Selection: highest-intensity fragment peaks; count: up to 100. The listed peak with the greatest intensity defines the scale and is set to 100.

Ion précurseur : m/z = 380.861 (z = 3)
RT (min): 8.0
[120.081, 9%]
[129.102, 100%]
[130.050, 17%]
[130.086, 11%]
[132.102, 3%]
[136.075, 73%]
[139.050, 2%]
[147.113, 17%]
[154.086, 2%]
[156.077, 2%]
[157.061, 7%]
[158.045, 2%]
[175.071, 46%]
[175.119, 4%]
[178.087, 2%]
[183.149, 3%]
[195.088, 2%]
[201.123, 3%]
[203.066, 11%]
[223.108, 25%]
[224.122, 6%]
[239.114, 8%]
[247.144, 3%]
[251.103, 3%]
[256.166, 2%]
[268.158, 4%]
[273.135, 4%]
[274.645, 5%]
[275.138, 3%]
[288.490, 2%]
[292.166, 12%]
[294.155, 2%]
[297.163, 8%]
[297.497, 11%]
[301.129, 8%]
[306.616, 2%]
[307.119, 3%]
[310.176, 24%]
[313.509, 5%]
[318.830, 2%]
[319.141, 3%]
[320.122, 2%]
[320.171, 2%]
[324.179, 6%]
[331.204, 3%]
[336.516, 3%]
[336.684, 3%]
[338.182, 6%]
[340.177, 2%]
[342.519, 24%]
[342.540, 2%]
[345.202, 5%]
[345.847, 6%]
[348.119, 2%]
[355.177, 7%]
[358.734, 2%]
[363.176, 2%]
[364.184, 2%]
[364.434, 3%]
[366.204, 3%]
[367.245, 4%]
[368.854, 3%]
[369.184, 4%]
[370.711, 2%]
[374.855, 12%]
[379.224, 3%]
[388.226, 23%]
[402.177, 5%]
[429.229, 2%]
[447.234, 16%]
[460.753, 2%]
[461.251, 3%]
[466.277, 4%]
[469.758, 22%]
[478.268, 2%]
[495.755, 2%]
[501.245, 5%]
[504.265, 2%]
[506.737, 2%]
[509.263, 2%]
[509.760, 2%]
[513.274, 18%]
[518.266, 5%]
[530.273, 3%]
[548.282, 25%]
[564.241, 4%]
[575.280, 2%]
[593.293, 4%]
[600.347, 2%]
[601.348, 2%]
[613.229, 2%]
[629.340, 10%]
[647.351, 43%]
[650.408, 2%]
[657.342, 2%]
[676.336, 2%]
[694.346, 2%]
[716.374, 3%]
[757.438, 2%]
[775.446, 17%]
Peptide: DSYKVTHYK
Chance of being right: 99%
Alternative assignments: none close
Formula: C52H77N13O16; Calculated monoisotopic mass: 1139.5611 Da; Matched intensity: 77%; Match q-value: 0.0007; Source protein: Nicotinamide phosphoribosyltransferase (NAMPT, P43490); Location: 16-24; Observed mass: 1139.561 Da; Order not shown by the fragments: none
Peak identities:
129.102	y1-H2O
130.086	y1-NH3
136.075	immonium Y
147.113	y1
175.071	a2
201.123	int(VT)
203.066	b2
223.108	int(SY-CO)
224.122	y3++
239.114	int(TH)
251.103	int(SY)
273.135	int(HY-CO)
274.645	y4++
292.166	y2-H2O
301.129	int(HY)
310.176	y2
313.509	y7+++
320.171	int(VTH-H2O)
324.179	y5++
338.182	int(VTH)
342.519	y8+++
348.119	b3-H2O
374.855	p-H2O+++
379.224	y6-H2O++
388.226	y6++
402.177	int(THY)
447.234	y3
460.753	y7-H2O++
461.251	y7-H2O++ isotope
466.277	int(KVTH)
469.758	y7++
478.268	int(SYKV)
501.245	int(VTHY)
504.265	y8-H2O++
513.274	y8++
530.273	y4-H2O
548.282	y4
575.280	b5-H2O
593.293	b5
629.340	y5-H2O
647.351	y5
676.336	b6-H2O
694.346	b6
757.438	y6-H2O
775.446	y6

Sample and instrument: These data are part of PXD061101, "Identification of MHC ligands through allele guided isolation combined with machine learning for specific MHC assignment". Derived from Homo sapiens. Recorded for this sample: strain: LP-1; material: cell line MHC class I immunopeptides; extract: 50% acetonitrile C18 elution. A protease was not used on the sample before the peptides were measured. MS2 spectra: HCD, acquired on Q Exactive.